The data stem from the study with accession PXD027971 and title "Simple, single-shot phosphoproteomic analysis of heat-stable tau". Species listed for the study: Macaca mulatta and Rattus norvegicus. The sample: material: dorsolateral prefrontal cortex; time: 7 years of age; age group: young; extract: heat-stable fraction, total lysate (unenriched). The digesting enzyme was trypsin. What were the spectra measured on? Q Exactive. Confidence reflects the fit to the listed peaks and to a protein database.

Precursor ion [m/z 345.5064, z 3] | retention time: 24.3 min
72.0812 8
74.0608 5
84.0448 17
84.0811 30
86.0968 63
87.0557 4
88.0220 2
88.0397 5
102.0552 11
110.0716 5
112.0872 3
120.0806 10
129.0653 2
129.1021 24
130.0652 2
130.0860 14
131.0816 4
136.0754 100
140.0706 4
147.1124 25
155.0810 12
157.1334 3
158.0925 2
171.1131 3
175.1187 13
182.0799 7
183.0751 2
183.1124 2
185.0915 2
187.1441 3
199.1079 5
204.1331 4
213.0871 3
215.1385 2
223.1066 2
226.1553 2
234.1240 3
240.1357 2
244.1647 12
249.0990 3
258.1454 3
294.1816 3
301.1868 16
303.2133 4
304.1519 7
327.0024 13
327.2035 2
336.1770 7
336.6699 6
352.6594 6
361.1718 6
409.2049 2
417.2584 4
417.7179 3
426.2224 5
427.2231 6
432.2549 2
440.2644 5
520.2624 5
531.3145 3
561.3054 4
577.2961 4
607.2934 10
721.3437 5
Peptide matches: {"EALNSCNKR": "firm, 99%"}
Mods: none; Calculated monoisotopic mass: 1033.4975 Da; Cleavages seen: 7 of 8; Precursor neutral mass: 1033.497 Da; Order not shown by the fragments: E1-A2
Ion assignments: 86.0968: imm. L/I, 84.0811: imm. K-NH3, 84.0448: imm. E-H2O, 175.1187: y1, 102.0552: a1, 607.2934: y5, 304.1519: y5^2, 361.1718: y6^2, 352.6594: y6-NH3^2, 520.2624: y4, 721.3437: y6, 303.2133: y2, 87.0557: imm. N, 417.2584: y3, 112.0872: imm. R-NH3, 417.7179: y7^2, 183.0751: b2-H2O, 409.2049: y7-NH3^2, 158.0925: y1-NH3